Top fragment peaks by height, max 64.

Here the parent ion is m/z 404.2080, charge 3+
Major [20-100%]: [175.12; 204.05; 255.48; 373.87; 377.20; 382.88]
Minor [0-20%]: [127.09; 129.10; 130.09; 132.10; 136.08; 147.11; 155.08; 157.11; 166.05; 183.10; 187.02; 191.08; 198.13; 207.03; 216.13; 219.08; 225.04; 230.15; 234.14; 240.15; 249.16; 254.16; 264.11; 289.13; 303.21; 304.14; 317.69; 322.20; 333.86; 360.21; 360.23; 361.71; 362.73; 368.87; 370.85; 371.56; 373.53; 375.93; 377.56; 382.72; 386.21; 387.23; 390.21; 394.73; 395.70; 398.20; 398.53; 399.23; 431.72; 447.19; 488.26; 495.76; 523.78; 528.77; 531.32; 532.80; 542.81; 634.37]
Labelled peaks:
- 175.12: y1
- 382.72: y5++
- 219.08: b2
- 447.19: b4
- 157.11: y1-H2O
- 431.72: y6-NH3++
- 488.26: y7-NH3++
- 523.78: y8-NH3++
- 155.08: b2-CH4SO
- 191.08: a2
- 382.88: prec-CH4SO+++
- 398.20: prec-H2O+++
- 398.53: prec-NH3+++
- 136.08: Y immonium
Suggested sequence: M(ox)ALDRRNYR - 0.75
Observed mass: 1209.602 Da

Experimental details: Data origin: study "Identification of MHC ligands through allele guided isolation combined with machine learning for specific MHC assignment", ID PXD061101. The analysed material came from Homo sapiens. Sample conditions: strain: LP-1; material: cell line MHC class I immunopeptides; extract: sequential acetonitrile elution (mix). These peptides were analyzed without prior protease digestion. Fragmentation was carried out by HCD, with Q Exactive as the instrument.